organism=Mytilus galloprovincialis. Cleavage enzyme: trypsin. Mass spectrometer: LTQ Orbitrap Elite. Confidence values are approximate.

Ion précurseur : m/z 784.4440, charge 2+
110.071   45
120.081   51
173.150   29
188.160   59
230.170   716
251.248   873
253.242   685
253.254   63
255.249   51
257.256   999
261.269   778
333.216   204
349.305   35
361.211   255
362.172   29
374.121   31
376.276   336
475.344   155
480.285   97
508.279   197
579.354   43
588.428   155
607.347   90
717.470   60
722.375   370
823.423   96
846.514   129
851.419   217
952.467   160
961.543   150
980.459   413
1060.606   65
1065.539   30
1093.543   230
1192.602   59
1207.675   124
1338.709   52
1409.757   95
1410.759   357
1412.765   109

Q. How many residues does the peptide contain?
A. Number of residues: 9.

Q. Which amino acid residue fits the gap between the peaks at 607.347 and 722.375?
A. Measured gap 115.028 versus residue mass 115.027: a match to aspartate (D).

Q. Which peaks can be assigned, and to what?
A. 120.081 -> immonium F, 230.170 -> tag ion, 333.216 -> a1+, 361.211 -> b1+, 362.172 -> FVD internal, 374.121 -> DEE internal, 376.276 -> y1+, 475.344 -> y2+, 480.285 -> a2+, 508.279 -> b2+, 579.354 -> a3+, 588.428 -> y3+, 607.347 -> b3+, 717.470 -> y4+, 722.375 -> b4+, 823.423 -> a5+, 846.514 -> y5+, 851.419 -> b5+, 952.467 -> a6+, 961.543 -> y6+, 980.459 -> b6+, 1060.606 -> y7+, 1093.543 -> b7+, 1192.602 -> b8+, 1207.675 -> y8+

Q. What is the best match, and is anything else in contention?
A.
1) [TMT6plex]-MFVDEELVK[TMT6plex], probability 99%

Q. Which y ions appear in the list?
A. y1, y2, y3, y4, y5, y6, y7 and y8.

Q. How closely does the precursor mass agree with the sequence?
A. The m/z should be 784.4439 in theory, so the error is +0.1 ppm.

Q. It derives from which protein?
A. Proline iminopeptidase (MGAL_10B006652, A0A8B6FIV8), residues 210 to 218 (not unique: other genes encoding it, 1).